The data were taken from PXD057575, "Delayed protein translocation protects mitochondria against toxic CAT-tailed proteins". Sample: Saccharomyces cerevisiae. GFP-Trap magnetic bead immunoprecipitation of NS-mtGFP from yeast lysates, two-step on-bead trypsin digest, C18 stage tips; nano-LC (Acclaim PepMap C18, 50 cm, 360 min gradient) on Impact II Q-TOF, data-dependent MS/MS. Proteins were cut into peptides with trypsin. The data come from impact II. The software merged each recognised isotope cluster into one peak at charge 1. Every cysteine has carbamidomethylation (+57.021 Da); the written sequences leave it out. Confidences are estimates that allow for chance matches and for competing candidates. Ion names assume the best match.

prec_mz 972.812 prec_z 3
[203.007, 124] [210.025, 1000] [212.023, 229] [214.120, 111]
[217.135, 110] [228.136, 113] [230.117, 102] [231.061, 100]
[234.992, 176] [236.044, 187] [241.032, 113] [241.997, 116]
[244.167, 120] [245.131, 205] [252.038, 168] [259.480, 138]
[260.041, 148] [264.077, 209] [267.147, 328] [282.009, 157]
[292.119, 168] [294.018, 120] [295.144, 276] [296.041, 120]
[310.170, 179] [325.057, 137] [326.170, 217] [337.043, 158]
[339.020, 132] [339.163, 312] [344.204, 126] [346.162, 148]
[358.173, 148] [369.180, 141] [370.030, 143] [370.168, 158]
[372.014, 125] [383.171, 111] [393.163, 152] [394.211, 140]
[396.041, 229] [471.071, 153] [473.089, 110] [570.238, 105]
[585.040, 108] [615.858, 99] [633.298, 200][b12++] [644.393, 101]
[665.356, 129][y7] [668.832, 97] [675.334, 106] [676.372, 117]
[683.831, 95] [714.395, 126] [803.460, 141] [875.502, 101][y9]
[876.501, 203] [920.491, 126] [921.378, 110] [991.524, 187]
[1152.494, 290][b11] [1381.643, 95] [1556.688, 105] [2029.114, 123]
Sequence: MSDDIPEHAGVIVFAMNDVPLGFGVSAK, low, 60%
Precursor neutral mass: 2915.414 Da